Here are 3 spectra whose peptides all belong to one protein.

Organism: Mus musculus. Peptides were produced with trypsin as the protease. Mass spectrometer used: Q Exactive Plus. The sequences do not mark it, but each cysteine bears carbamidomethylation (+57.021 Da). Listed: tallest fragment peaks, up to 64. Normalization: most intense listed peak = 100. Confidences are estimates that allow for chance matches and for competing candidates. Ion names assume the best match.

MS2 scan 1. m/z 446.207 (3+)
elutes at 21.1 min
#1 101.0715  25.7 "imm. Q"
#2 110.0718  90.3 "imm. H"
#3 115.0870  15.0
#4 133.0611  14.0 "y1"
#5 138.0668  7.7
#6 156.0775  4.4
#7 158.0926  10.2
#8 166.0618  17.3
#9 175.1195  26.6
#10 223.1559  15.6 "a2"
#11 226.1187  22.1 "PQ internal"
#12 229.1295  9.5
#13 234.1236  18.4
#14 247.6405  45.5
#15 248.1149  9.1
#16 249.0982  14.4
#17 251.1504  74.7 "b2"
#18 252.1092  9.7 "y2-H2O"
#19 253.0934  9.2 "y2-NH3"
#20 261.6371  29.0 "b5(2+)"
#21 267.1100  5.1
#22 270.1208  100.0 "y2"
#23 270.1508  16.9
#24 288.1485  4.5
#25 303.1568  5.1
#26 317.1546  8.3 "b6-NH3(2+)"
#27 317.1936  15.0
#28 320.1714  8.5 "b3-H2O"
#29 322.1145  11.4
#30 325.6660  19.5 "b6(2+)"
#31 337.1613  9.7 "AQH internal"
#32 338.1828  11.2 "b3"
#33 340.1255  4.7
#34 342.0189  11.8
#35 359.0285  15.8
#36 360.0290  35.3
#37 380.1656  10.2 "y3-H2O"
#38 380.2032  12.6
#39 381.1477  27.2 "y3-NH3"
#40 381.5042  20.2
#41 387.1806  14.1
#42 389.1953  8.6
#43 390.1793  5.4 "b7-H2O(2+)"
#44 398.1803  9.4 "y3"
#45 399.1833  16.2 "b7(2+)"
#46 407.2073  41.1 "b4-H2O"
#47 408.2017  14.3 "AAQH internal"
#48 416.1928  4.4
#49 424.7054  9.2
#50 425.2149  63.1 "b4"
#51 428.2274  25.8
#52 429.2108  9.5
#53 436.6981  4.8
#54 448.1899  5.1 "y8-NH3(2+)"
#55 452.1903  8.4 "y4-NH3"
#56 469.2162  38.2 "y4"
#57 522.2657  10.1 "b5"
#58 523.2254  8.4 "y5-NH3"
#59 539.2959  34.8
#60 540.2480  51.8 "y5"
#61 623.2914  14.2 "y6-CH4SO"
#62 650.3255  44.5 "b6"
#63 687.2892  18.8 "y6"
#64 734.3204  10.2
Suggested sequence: LHSSPQM(ox)AAQHN (almost certain, 99%)

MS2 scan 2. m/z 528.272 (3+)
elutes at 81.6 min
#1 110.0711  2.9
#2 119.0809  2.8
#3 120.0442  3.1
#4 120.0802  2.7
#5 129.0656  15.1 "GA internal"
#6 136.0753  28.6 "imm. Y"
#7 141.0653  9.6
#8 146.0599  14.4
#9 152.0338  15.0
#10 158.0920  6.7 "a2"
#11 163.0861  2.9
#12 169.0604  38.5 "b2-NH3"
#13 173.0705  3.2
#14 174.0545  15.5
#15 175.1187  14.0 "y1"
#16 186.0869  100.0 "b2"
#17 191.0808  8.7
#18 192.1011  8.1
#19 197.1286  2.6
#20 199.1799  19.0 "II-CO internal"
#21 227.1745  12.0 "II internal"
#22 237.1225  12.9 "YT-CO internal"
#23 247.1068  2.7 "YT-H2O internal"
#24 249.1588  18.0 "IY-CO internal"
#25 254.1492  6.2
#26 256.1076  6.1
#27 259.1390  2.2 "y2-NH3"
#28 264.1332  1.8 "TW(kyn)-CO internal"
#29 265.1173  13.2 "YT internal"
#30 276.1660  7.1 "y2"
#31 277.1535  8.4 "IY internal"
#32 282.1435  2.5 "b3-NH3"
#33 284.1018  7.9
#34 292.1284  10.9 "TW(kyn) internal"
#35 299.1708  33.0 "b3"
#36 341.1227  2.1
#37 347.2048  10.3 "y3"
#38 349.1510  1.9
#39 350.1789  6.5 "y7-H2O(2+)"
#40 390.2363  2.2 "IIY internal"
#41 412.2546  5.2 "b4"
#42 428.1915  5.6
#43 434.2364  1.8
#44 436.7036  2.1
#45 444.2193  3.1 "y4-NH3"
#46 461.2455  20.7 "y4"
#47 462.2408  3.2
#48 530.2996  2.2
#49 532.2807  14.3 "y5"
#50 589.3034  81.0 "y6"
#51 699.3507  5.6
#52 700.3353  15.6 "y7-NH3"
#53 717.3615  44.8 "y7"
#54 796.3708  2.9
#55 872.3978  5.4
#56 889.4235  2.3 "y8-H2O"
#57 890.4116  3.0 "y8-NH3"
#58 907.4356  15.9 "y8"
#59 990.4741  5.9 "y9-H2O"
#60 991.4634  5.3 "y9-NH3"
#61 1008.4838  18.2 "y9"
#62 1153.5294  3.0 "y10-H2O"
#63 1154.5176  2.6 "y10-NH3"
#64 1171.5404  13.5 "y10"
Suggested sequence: GQIIYTW(kyn)QGANATR (highly likely, 90%)

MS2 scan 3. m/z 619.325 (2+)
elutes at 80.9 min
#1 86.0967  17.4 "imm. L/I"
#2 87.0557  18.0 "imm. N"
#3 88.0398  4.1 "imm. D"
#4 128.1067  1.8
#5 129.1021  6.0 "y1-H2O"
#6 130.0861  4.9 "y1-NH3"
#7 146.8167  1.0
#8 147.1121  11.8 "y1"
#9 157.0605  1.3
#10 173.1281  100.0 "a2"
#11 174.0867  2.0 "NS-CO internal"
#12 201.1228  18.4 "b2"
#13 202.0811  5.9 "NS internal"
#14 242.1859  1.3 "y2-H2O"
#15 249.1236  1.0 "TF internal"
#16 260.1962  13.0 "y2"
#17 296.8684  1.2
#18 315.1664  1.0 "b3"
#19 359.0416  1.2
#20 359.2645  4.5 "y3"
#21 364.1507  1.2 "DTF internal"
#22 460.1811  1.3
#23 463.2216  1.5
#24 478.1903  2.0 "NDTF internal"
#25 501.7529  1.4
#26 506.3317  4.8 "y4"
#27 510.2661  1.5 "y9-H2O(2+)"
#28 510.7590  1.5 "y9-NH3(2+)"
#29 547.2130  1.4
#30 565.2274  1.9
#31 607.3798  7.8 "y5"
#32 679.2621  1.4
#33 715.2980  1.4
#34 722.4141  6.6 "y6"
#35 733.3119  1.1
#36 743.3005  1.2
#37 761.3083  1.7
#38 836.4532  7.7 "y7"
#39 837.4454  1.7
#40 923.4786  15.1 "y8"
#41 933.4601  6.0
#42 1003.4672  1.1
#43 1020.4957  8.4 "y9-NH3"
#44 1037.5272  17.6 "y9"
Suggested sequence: SLNSNDTFVLK (almost certain, 99%)

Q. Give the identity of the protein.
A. Scinderin (Scin, Q60604).

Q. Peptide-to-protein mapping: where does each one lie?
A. LHSSPQMAAQHN (378-389), GQIIYTWQGANATR (434-447), SLNSNDTFVLK (534-544).

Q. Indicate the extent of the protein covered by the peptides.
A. Coverage = 37/715 residues = 5%.